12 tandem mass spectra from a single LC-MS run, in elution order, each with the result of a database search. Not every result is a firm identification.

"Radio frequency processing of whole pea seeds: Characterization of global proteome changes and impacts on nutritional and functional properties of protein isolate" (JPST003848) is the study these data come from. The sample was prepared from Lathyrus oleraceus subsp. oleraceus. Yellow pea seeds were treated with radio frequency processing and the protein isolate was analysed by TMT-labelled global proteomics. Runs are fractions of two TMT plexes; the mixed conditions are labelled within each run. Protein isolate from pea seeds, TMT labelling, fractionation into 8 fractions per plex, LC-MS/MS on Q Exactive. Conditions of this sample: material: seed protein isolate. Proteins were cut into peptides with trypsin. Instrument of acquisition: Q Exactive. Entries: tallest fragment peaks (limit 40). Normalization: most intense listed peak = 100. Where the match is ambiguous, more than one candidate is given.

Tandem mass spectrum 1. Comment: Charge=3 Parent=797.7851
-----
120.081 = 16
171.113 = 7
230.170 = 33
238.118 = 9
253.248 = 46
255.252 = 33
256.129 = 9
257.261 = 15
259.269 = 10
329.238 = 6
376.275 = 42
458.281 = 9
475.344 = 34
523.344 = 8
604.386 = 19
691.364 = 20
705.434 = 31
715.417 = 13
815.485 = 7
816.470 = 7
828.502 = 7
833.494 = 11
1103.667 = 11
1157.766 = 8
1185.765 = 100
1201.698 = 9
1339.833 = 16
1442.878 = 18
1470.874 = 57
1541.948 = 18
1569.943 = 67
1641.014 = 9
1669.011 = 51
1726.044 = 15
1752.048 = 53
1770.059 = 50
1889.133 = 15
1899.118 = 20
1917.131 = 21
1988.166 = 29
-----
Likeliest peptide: [TMT6plex]-M[Oxidation]ISNPVNSTVPIAAEVFK[TMT6plex]
Conf.: 0.60
Observed mass: 2390.333 Da
Assigned peaks:
ion	m/z
F immonium	120.081
tag ion	230.170
y1	376.275
y2	523.344
b4	691.364
y8	1103.667

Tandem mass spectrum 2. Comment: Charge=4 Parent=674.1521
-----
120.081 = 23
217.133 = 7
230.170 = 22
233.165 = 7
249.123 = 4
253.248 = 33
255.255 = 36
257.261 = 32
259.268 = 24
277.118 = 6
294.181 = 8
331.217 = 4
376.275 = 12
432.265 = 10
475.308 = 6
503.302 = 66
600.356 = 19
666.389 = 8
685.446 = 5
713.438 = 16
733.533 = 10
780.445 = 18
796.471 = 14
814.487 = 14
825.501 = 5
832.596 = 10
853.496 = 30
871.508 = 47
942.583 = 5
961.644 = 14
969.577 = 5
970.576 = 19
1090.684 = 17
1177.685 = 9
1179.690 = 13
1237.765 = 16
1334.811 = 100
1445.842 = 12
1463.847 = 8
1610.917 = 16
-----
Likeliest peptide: [TMT6plex]-TTAPLTGVIFEPFEEVK[TMT6plex]K[TMT6plex]
Conf.: 0.99
Precursor error: +4.9 ppm; Intensity explained: 72%; Observed mass: 2692.579 Da
Assigned peaks:
ion	m/z
F immonium	120.081
tag ion	230.170
int(FE-CO)	249.123
int(FE)	277.118
b1	331.217
y1	376.275
b2	432.265
a3	475.308
b3	503.302
b4	600.356
a5	685.446
b5	713.438
y2	733.533
b6-H2O	796.471
b6	814.487
y3	832.596
b7-H2O	853.496
b7	871.508
a8	942.583
y4	961.644
b8	970.576
y5	1090.684
y6	1237.765
y7	1334.811
y8-H2O	1445.842
y8	1463.847
y9	1610.917

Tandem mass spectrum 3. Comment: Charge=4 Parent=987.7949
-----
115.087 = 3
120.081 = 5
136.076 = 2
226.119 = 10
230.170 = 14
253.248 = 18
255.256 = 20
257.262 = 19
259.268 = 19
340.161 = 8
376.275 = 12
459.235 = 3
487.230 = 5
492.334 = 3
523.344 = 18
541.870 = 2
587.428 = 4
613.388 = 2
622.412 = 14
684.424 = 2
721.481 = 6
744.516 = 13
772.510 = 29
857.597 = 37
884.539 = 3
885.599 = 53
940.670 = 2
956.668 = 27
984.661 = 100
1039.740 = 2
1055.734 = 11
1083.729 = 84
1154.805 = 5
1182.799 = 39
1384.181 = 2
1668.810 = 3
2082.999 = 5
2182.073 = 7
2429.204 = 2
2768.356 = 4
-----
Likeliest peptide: [+229.1629]-K[+229.1629]TPVVVGNC[+45.9877]TGFAVNRMFFPYTQAALLLVER selected as M+2
Conf.: 0.50
Observed mass: 3947.150 Da (M+2 peak)
Assigned peaks:
ion	m/z
F immonium	120.081
Y immonium	136.076
tag ion	230.170
b5^2	492.334
b6^2	541.870
b1	587.428
y8	884.539

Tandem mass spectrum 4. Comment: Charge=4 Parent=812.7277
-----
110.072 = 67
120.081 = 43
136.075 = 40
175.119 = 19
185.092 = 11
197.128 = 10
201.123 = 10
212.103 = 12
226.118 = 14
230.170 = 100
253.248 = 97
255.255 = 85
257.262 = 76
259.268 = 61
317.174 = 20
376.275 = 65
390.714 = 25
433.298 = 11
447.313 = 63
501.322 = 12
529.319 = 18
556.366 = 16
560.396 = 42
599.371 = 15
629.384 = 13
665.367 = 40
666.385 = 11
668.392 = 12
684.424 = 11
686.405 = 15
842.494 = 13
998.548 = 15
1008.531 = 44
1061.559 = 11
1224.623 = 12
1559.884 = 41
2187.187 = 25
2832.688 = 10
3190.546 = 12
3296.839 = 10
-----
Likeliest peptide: [TMT6plex]-AQGLSVGSSLVEEDK[TMT6plex]LDLATTLLAK[TMT6plex] selected as M+2
Conf.: 0.90
Intensity explained: 30%; Protein: Phosphoglycerate kinase (KIW84_010283, A0A9D5B9J8); Observed mass: 3246.882 Da (M+2 peak)
Assigned peaks:
ion	m/z
tag ion	230.170
y1	376.275
y2	447.313
y3	560.396
b4	599.371
b5-H2O	668.392
b5	686.405
b7	842.494
b9-H2O	998.548
b17	2187.187

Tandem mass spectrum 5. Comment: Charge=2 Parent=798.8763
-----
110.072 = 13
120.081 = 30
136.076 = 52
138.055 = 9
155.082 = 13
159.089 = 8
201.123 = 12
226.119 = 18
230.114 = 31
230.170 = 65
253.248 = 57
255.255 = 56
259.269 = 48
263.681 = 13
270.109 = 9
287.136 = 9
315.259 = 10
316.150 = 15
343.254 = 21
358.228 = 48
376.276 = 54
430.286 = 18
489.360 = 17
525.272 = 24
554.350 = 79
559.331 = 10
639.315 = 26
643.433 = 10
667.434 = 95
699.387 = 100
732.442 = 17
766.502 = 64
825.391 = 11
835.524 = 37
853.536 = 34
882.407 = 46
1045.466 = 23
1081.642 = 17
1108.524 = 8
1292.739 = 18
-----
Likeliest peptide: [+229.1629]-IWC[+45.9877]FGPETTGPN
Conf.: 0.70
Observed mass: 1595.738 Da
Assigned peaks:
ion	m/z
F immonium	120.081
W immonium	159.089
y2	230.114
tag ion	230.170
y3-NH3	270.109
y3	287.136
a1	315.259
b1	343.254
b4	825.391
b5	882.407
b7	1108.524

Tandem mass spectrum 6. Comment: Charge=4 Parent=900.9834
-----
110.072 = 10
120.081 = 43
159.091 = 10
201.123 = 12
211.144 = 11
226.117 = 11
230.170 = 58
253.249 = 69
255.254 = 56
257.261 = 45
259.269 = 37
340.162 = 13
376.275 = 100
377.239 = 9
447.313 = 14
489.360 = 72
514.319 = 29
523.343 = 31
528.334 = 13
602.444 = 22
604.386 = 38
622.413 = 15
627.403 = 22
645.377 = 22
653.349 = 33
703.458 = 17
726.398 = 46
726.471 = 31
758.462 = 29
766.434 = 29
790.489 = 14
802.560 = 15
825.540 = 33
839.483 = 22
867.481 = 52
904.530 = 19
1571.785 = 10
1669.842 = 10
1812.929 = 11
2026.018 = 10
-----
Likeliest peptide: [TMT6plex]-SQTVIWN[Ammonia-loss]GPM[Oxidation]GVFEFDK[TMT6plex]FAAGTEAIAK[TMT6plex]
Conf.: 0.20
Other contenders: [TMT6plex]-AVATMSDSNETNSQEASASLAK[TMT6plex]TVFILK[TMT6plex] (prob. 0.10); [TMT6plex]-SQTVIW[Oxidation]N[Ammonia-loss]GPMGVFEFDK[TMT6plex]FAAGTEAIAK[TMT6plex] (prob. 0.05)
Observed mass: 3599.904 Da
Assigned peaks for the first candidate:
ion	m/z
F immonium	120.081
W immonium	159.091
tag ion	230.170
y1	376.275
y2	447.313
b4	645.377
b5	758.462

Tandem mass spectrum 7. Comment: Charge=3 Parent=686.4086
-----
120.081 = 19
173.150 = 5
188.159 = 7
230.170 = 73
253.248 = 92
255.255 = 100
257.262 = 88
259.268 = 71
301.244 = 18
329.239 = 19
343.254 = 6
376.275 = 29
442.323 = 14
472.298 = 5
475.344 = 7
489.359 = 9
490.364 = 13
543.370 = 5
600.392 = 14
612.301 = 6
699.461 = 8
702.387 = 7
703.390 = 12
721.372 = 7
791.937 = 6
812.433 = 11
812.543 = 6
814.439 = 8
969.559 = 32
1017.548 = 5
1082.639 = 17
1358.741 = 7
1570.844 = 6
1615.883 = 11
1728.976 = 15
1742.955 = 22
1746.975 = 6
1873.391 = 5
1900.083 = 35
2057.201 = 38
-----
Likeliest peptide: [TMT6plex]-VLTGVLFEPFVEVK[TMT6plex] with a sodium ion in place of a proton (+21.982 Da); the site is not settled
Conf.: 0.90
Protein: Ferritin (KIW84_021039, A0A9D4Y7B2); Observed mass: 2056.204 Da
Assigned peaks:
ion	m/z
F immonium	120.081
tag ion	230.170
a1	301.244
b1	329.239
y1	376.275
b2	442.323
y2	475.344
b3	543.370
b4	600.392
b5	699.461
b6	812.543
y9	1358.741
y12	1615.883
y13	1728.976
precursor	2057.201

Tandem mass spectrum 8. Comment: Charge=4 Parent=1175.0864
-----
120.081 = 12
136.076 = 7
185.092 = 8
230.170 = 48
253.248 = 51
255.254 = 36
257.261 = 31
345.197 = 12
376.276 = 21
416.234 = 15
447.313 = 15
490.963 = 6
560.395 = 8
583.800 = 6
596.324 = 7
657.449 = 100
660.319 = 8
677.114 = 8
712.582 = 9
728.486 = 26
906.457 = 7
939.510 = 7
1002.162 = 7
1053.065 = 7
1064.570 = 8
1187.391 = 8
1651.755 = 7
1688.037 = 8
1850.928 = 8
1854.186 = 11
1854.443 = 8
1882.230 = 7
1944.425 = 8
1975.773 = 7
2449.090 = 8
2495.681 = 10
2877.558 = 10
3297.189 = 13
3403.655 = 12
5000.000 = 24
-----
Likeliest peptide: [+229.1629]-DAPM[+15.9949]FVVGVNENEYK[+229.1629]PEFDIISNASC[+45.9877]TTNC[+45.9877]LAPLAK[+229.1629] selected as M+1
Conf.: 0.65
Other contenders: [+229.1629]-DAP[+15.9949]MFVVGVNENEYK[+229.1629]PEFDIISNASC[+45.9877]TTNC[+45.9877]LAPLAK[+229.1629] selected as M+1 (prob. 0.05); [+229.1629]-DAPM[+15.9949]FVVGVN[+0.9840]ENEYK[+229.1629]PEFDIISNASC[+45.9877]TTNC[+45.9877]LAPLAK[+229.1629] (prob. 0.05)
Observed mass: 4696.316 Da (M+1 peak)
Assigned peaks for the first candidate:
ion	m/z
F immonium	120.081
Y immonium	136.076
tag ion	230.170
b1	345.197
y1	376.276
b2	416.234
y2	447.313
y3	560.395
b4-CH4SO	596.324
y4	657.449
b4	660.319
y5	728.486
b6	906.457
y26-H2O	3403.655

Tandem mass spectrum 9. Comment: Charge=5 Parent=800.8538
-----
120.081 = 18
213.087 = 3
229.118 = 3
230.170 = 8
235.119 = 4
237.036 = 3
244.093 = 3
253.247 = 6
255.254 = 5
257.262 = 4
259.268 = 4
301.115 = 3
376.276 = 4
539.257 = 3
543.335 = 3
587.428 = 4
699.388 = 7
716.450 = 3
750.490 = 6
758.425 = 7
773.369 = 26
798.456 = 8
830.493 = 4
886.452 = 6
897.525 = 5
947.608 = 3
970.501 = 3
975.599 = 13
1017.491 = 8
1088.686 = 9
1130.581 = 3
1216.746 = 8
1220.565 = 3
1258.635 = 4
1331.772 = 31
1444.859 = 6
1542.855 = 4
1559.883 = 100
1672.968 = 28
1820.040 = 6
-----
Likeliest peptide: [TMT6plex]-ELASQPDIDGFLVGGASLK[TMT6plex]PEFVDIINSAT[Dehydrated]VK[TMT6plex]
Conf.: 0.25
Other contenders: [TMT6plex]-ELASQPDIDGFLVGGASLK[TMT6plex]PEFVDIINS[Dehydrated]ATVK[TMT6plex] (prob. 0.10)
Localization is not certain.
Observed mass: 3999.233 Da
Assigned peaks for the first candidate:
ion	m/z
F immonium	120.081
tag ion	230.170
y1	376.276
b3	543.335
y5	716.450
b5	758.425
y6	830.493
b7	970.501

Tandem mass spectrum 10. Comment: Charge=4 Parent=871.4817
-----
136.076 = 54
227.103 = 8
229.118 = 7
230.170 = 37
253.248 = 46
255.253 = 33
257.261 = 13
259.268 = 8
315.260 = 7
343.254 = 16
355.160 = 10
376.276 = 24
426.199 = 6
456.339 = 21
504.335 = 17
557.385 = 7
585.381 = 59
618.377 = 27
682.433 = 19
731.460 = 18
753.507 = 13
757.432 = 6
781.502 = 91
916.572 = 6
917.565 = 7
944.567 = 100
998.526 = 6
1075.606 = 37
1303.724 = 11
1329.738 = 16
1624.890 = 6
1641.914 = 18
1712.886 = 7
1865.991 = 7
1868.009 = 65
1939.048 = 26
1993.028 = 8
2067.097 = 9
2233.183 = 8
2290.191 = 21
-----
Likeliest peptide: none found
Observed mass: 3481.898 Da

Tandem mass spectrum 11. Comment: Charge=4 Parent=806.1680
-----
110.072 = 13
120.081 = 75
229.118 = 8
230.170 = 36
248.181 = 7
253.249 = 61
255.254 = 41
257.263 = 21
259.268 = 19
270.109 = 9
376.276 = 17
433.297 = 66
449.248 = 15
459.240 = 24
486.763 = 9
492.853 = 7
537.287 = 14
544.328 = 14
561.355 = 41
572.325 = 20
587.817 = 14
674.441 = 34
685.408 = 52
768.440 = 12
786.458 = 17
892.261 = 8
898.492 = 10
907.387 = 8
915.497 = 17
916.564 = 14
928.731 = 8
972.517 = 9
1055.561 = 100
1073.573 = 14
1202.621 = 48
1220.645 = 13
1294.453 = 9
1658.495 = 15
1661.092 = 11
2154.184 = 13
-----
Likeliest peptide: [TMT6plex]-DNLTLWTSDIPEEGVEEQK[TMT6plex]VESSR selected as M+2
Conf.: 0.55
Other contenders: [TMT6plex]-DNLLTWTSDIPEEGVEEQK[TMT6plex]VESSR selected as M+2 (prob. 0.05)
Two adjacent residues could be the other way round.
Observed mass: 3220.643 Da (M+2 peak)
Assigned peaks for the first candidate:
ion	m/z
tag ion	230.170
b2	459.240
a3	544.328
b3	572.325
y8-NH3^2	587.817
b5-H2O	768.440
b5	786.458
b6	972.517
b7-H2O	1055.561
b7	1073.573

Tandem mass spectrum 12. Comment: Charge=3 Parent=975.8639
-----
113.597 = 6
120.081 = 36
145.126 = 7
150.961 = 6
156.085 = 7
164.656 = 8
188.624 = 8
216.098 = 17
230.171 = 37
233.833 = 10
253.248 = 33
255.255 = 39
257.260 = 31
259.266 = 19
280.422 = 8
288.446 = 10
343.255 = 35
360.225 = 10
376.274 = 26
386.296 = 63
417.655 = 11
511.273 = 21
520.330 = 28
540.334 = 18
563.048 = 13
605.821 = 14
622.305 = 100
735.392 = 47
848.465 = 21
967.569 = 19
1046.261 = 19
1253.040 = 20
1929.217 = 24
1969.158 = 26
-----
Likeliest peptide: [+229.1629]-LC[+47.9847]QLLDEFSQILIVNADNVGSK[+229.1629]
Conf.: 0.40
Observed mass: 2924.570 Da
Assigned peaks:
ion	m/z
F immonium	120.081
tag ion	230.171
b1	343.255
y1	376.274
y3	520.330
b3	622.305
b4	735.392
b5	848.465